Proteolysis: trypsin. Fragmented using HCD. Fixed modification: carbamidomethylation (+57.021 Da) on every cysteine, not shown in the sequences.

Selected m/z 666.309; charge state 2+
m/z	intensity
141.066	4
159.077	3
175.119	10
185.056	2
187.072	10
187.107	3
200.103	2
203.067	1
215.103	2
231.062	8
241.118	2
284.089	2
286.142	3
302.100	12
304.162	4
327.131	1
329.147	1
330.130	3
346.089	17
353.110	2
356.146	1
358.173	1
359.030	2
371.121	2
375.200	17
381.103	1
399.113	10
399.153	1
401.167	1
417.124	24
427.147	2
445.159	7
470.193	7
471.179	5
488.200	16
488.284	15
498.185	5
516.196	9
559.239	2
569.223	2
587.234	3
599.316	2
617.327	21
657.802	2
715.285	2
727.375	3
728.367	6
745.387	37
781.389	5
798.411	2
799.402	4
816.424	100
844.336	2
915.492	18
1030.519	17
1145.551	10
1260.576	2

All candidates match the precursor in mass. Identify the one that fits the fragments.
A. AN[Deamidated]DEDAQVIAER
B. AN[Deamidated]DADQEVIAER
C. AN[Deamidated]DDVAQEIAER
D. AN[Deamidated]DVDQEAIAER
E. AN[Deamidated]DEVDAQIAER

C, that is, AN[Deamidated]DDVAQEIAER.

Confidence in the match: 0.99
Peak labels:
y1: 175.119
y2: 304.162
y3: 375.200
y4: 488.284
y5: 617.327
y6: 745.387
y7: 816.424
y8: 915.492
y9: 1030.519
y10: 1145.551
y11: 1260.576
b2: 187.072
b3: 302.100
b4: 417.124
b5: 516.196
b6: 587.234
b7: 715.285
b8: 844.336
y3-NH3: 358.173
y5-H2O: 599.316
y6-H2O: 727.375
y6-NH3: 728.367
y7-H2O: 798.411
y7-NH3: 799.402
b3-H2O: 284.089
b4-H2O: 399.113
b5-H2O: 498.185
b6-H2O: 569.223
a2: 159.077
a5: 488.200
a6: 559.239
prec-NH3 2+: 657.802
internal DV-CO: 187.107
internal AQ: 200.103
internal N[Deamidated]D-CO: 203.067
internal DV: 215.103
internal N[Deamidated]D: 231.062
internal DVA: 286.142
internal AQE: 329.147
internal DDV: 330.130
internal N[Deamidated]DD: 346.089
internal DDVA: 401.167
internal N[Deamidated]DDV: 445.159